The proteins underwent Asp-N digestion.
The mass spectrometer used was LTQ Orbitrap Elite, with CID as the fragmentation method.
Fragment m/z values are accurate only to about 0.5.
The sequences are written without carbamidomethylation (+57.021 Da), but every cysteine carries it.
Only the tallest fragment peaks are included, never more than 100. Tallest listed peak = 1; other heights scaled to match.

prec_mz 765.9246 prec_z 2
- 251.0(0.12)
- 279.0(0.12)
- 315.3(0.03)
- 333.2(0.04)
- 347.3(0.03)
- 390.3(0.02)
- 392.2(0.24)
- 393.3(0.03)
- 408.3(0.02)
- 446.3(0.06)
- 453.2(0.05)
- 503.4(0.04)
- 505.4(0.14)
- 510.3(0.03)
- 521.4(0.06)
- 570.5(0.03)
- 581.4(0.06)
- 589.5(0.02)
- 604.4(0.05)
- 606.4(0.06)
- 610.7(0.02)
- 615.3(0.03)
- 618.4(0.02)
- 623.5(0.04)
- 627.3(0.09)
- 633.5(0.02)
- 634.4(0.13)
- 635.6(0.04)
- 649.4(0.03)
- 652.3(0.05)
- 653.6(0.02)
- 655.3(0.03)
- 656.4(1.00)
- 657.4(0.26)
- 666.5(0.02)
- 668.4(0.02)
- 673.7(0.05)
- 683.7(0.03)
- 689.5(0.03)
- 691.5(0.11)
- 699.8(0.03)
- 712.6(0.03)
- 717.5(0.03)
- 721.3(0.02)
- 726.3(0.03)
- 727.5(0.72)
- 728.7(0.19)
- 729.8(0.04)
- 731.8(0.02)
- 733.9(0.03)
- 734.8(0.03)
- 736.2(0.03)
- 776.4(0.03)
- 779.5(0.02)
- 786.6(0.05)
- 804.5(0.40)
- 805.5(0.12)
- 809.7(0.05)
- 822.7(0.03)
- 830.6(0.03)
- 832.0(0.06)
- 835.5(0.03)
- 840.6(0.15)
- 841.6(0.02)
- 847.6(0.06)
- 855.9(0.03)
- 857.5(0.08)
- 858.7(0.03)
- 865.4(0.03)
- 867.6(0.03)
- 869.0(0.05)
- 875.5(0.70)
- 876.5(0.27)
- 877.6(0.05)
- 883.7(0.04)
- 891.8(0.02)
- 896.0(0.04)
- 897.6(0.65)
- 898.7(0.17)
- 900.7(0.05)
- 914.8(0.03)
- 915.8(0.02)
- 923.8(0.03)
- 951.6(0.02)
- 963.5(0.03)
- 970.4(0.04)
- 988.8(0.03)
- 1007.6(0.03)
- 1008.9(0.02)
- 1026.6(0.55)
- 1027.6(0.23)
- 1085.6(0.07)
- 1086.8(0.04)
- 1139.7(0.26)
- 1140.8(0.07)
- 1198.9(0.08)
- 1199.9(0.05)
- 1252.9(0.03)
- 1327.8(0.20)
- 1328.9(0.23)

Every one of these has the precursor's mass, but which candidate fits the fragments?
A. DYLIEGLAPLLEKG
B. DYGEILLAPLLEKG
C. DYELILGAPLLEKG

DYLIEGLAPLLEKG, labeled A.

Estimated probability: 99%
Fragment ions:
m/z 333.2: y3
m/z 446.3: y4
m/z 656.4: y6
m/z 727.5: y7
m/z 840.6: y8
m/z 897.6: y9
m/z 1026.6: y10
m/z 1139.7: y11
m/z 1252.9: y12
m/z 627.3: y12^2+
m/z 279.0: b2
m/z 392.2: b3
m/z 505.4: b4
m/z 634.4: b5
m/z 691.5: b6
m/z 804.5: b7
m/z 875.5: b8
m/z 1085.6: b10
m/z 1327.8: b12
m/z 728.7: b13^2+
m/z 315.3: y3-H2O
m/z 857.5: b8-H2O
m/z 251.0: a2
m/z 606.4: a5
m/z 776.4: a7
m/z 393.3: b3 iso1
m/z 657.4: y6 iso1
m/z 805.5: b7 iso1
m/z 841.6: y8 iso1
m/z 876.5: b8 iso1
m/z 898.7: y9 iso1
m/z 1027.6: y10 iso1
m/z 1086.8: b10 iso1
m/z 1140.8: y11 iso1